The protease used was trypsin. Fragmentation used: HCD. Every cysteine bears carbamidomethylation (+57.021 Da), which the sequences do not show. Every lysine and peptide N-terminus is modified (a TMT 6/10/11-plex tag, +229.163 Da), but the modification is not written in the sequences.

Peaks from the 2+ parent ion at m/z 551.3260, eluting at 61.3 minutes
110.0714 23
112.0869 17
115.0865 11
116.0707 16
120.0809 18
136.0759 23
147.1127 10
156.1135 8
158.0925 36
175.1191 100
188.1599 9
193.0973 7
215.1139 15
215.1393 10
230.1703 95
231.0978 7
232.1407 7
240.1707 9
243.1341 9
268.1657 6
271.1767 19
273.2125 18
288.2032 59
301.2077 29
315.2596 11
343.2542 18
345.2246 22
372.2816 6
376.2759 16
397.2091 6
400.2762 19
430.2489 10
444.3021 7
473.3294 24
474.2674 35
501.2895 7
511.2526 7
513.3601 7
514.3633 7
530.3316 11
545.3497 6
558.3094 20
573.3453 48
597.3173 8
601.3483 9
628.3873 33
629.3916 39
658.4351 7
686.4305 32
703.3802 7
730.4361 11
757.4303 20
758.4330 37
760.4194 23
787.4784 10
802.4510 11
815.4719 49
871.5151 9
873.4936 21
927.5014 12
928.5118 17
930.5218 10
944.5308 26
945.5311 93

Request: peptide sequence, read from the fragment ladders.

Neutral precursor mass: 1100.637 Da, from m/z 551.3260 at charge 2+.

y ions in order from the C-terminus, measured from water plus a proton (19.018):
y1 175.1191: +156.1013 = R
y2 232.1407: +57.0216 = G
y3 345.2246: +113.0839 = L/I
y4 474.2674: +129.0428 = E
The whole peptide (MH+) lies 627.38 above the last y ion, matching residues not identified by this step

In the b series, reading runs from the N-terminus and begins at a proton (1.007):
b1 301.2077: +300.2004 = A with the terminal +229.16
b2 400.2762: +99.0685 = V
b3 513.3601: +113.0839 = L/I
b4 628.3873: +115.0272 = D
b5 757.4303: +129.0430 = E
Taking water and the last b ion from MH+ leaves 326.20 = residues not identified by this step

Result: AVLDELGR, 1100.639 Da (calculated). Telling L from I takes more than these masses.

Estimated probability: 99%
Fragment assignments:
175.1191 → y1
230.1703 → whole tag
158.0925 → y1-NH3
474.2674 → y4
628.3873 → b4
301.2077 → b1
345.2246 → y3
757.4303 → b5
400.2762 → b2
273.2125 → a1
112.0869 → immonium R-NH3
215.1139 → y2-NH3
232.1407 → y2
513.3601 → b3
372.2816 → a2